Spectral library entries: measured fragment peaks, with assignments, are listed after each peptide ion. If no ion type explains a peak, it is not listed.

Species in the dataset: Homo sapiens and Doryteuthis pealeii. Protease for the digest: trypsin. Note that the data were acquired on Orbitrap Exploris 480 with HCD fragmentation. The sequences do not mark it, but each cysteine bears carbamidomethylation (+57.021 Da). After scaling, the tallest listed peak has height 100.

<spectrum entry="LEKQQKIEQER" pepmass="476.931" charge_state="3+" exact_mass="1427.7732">
<mz_array>158.092 175.119 215.139 243.133 304.161 432.221 520.778 521.272 543.251 561.263 585.318 593.831 649.347 658.351 674.346 802.440 930.500 1058.562</mz_array>
<intensity_array>9.0 100.0 37.4 9.4 7.4 19.1 15.8 27.6 7.0 46.7 9.6 28.1 11.7 25.9 41.1 19.7 20.3 12.1</intensity_array>
<assignment>"y1-NH3" "y1" "a2" "b2" "y2" "y3" "y8-H2O 2+" "y8-NH3 2+" "y4-H2O" "y4" "y9-NH3 2+" "y9 2+" "y10-H2O 2+" "y10 2+" "y5" "y6" "y7" "y8"</assignment>
</spectrum>
Confidence: near certain

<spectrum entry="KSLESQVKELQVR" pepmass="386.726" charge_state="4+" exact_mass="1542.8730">
<mz_array>158.092 173.128 175.119 183.112 198.123 201.123 216.098 216.134 228.171 257.160 274.187 311.207 312.191 329.218 357.213 378.223 402.245 436.271 440.249 458.260 491.295 491.788 498.302 506.277 515.282 515.328 527.284 543.815 626.361 627.344 644.371 755.440 772.473 871.534</mz_array>
<intensity_array>20.3 28.2 68.9 18.1 11.7 10.7 20.1 8.8 12.7 8.1 78.0 11.3 6.3 31.0 6.0 23.4 40.1 13.1 9.7 17.6 10.4 29.5 14.8 7.4 6.5 46.0 7.1 6.5 12.7 33.5 100.0 11.0 34.3 8.0</intensity_array>
<assignment>"y1-NH3" "int(SL-CO)" "y1" "int(SL-H2O)" "b2-H2O" "int(SL)" "int(SQ)" "b2" "int(VK)" "y2-NH3" "y2" "b3-H2O" "b3-NH3" "b3" "int(VKE)" "y6-NH3 2+" "y3" "y7 2+" "b4-H2O" "b4" "y8-H2O 2+" "y8-NH3 2+" "y4-NH3" "b9-H2O 2+" "b9 2+" "y4" "b5-H2O" "y9 2+" "y5-H2O" "y5-NH3" "y5" "y6-NH3" "y6" "y7"</assignment>
</spectrum>
Confidence: near certain